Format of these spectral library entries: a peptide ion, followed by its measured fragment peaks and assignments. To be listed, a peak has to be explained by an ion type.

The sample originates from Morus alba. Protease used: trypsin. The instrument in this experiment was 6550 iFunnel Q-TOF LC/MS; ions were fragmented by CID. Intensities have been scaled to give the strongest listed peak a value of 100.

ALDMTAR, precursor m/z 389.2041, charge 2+
706.36(7) [y(6)+]
593.27(100) [y(5)+]
532.25(6) [b(5)+]
478.24(16) [y(4)+]
380.69(10) [p-NH3++]
347.21(6) [y(3)+]
300.15(5) [b(3)+]
185.13(31) [b(2)+]
157.13(99) [a(2)+]
86.10(58) [immonium L/I]
74.06(6) [immonium T]
Est. probability: 90%

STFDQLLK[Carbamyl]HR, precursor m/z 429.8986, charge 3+
600.84(16) [y(9)++]
550.31(100) [y(8)++]
541.79(17) [y(8)-NH3++]
483.27(20) [y(3)+]
476.77(13) [y(7)++]
466.25(14) [y(3)-NH3+]
423.89(62) [p-H2O+++]
419.26(47) [y(6)++]
410.74(17) [y(6)-NH3++]
367.20(21) [y(8)+++]
312.18(18) [y(2)+]
189.08(93) [b(2)+]
175.12(31) [y(1)+]
161.09(95) [a(2)+]
120.08(27) [immonium F]
110.07(11) [immonium H]
86.10(59) [immonium L/I]
60.04(40) [immonium S]
Est. probability: 90%

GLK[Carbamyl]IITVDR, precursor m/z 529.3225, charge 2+
887.52(17) [y(7)+]
870.50(18) [y(7)-NH3+]
716.43(77) [y(6)+]
603.34(94) [y(5)+]
568.37(14) [b(5)+]
551.35(13) [b(5)-NH3+]
520.32(15) [p-H2O++]
490.27(39) [y(4)+]
473.23(9) [y(4)-NH3+]
455.30(15) [b(4)+]
444.26(18) [y(7)++]
435.76(11) [y(7)-NH3++]
427.30(8) [a(4)+]
389.21(12) [y(3)+]
342.21(49) [b(3)+]
325.18(32) [b(3)-NH3+]
175.12(11) [y(1)+]
143.12(41) [a(2)+]
86.10(100) [immonium L/I]
72.08(18) [immonium V]
Est. probability: 90%